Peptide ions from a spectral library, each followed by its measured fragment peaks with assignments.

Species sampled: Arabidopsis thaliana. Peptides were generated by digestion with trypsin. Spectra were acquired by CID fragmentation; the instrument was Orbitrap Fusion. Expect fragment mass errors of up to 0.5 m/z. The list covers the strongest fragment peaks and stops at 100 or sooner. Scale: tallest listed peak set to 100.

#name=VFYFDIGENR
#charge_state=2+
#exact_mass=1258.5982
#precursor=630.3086
ion 613.13: 100 / ion 621.39: 78 [precursor-H2O²⁺] / ion 1013.56: 69 [y8] / ion 712.48: 68 / ion 647.90: 67 / ion 611.93: 53 / ion 621.77: 45 / ion 609.55: 45 / ion 588.37: 38 [y5] / ion 505.37: 37
ion 862.10: 37 / ion 507.30: 36 [y8²⁺] / ion 620.90: 35 / ion 850.41: 34 [y7] / ion 672.42: 34 [b5] / ion 574.97: 33 / ion 703.48: 33 [y6] / ion 516.89: 31 / ion 607.33: 27 / ion 620.30: 27
ion 618.86: 27 / ion 769.11: 27 / ion 595.21: 25 / ion 603.37: 25 / ion 755.47: 25 / ion 589.75: 24 / ion 703.11: 23 / ion 618.18: 22 / ion 670.97: 22 / ion 247.20: 21 [b2]
ion 601.66: 20 / ion 597.56: 20 / ion 498.25: 19 / ion 619.45: 19 / ion 602.59: 19 / ion 200.24: 19 / ion 499.31: 19 / ion 607.87: 18 / ion 686.02: 18 / ion 931.49: 18
ion 619.78: 18 / ion 528.22: 18 / ion 611.01: 18 / ion 593.97: 18 / ion 592.58: 17 / ion 723.84: 17 / ion 608.61: 17 / ion 671.46: 17 / ion 847.62: 17 / ion 498.58: 17
ion 612.42: 16 / ion 785.58: 16 / ion 761.30: 16 / ion 588.94: 16 / ion 475.39: 15 [y4] / ion 594.62: 15 / ion 504.43: 15 / ion 602.06: 15 / ion 605.15: 15 / ion 475.06: 15
ion 1031.35: 15 / ion 746.55: 14 / ion 769.66: 14 / ion 554.82: 14 / ion 563.20: 14 / ion 327.24: 14 / ion 728.27: 14 / ion 617.50: 14 / ion 616.40: 14 / ion 576.69: 13
ion 567.57: 13 / ion 963.40: 13 / ion 1030.50: 13 / ion 787.31: 13 / ion 599.19: 13 / ion 610.42: 13 / ion 587.28: 13 / ion 753.63: 13 / ion 492.37: 12 / ion 1014.45: 12 [y8 iso1]
ion 355.08: 12 / ion 517.89: 12 / ion 785.22: 12 / ion 609.04: 12 / ion 736.31: 11 / ion 932.34: 11 / ion 755.14: 11 / ion 597.04: 11 / ion 584.64: 11 / ion 682.73: 11
ion 498.92: 11 / ion 647.27: 11 / ion 532.11: 11 / ion 538.37: 11 / ion 219.30: 11 [a2] / ion 529.42: 11 / ion 472.74: 10 / ion 715.08: 10 / ion 721.86: 10 / ion 275.36: 10
Posterior probability: 98%

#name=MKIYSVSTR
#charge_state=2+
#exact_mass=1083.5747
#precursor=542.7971
ion 825.57: 100 [y7] / ion 524.89: 83 / ion 712.38: 62 [y6] / ion 533.82: 41 [precursor-H2O²⁺] / ion 507.03: 29 / ion 525.62: 25 / ion 534.46: 22 / ion 826.34: 20 / ion 373.23: 17 [b3] / ion 533.16: 17
ion 520.87: 15 / ion 477.67: 14 / ion 363.21: 14 [y3] / ion 713.28: 13 [y6 iso1] / ion 476.66: 12 / ion 477.35: 12 [y8²⁺] / ion 260.35: 12 / ion 524.28: 12 / ion 535.99: 11 / ion 374.27: 11
ion 510.31: 11 / ion 529.06: 10 / ion 523.94: 9 / ion 462.31: 9 [y4] / ion 508.00: 8 / ion 485.19: 8 / ion 428.87: 8 / ion 528.63: 8 / ion 427.79: 8 / ion 485.58: 8
ion 355.20: 8 [b3-H2O] / ion 531.70: 7 / ion 532.65: 7 / ion 549.38: 7 [y5] / ion 510.70: 7 / ion 459.75: 7 / ion 512.70: 7 / ion 623.29: 6 [b5] / ion 519.82: 6 / ion 420.97: 6
ion 511.11: 6 / ion 486.02: 6 / ion 700.73: 5 / ion 451.45: 5 / ion 502.01: 5 / ion 663.52: 5 / ion 481.00: 5 / ion 635.22: 5 / ion 496.87: 5 / ion 520.33: 5
ion 418.65: 5 / ion 826.75: 4 / ion 498.84: 4 / ion 484.81: 4 / ion 536.66: 4 / ion 209.96: 4 / ion 428.29: 4 / ion 419.13: 4 / ion 757.27: 4 / ion 526.44: 4
ion 488.57: 4 / ion 955.52: 4 / ion 537.70: 4 / ion 566.74: 4 / ion 412.13: 4 / ion 259.96: 4 / ion 441.03: 4 / ion 739.92: 4 / ion 530.09: 3 / ion 378.20: 3
ion 478.67: 3 / ion 402.33: 3 / ion 494.86: 3 / ion 783.44: 3 / ion 429.20: 3 / ion 422.13: 3 / ion 658.81: 3 / ion 722.71: 3 / ion 748.21: 3 / ion 470.76: 3
ion 490.78: 3 / ion 515.35: 3 / ion 345.22: 3 / ion 462.97: 3 / ion 732.47: 3 / ion 626.11: 3 / ion 669.51: 3 / ion 253.19: 3 / ion 413.18: 3 / ion 504.14: 3
ion 364.07: 3 [y3 iso1] / ion 469.04: 3 / ion 722.36: 3 [b6] / ion 316.07: 3 / ion 294.12: 3 / ion 628.34: 3 / ion 390.04: 3 / ion 727.04: 3 / ion 270.34: 3 / ion 377.61: 3
Posterior probability: 99%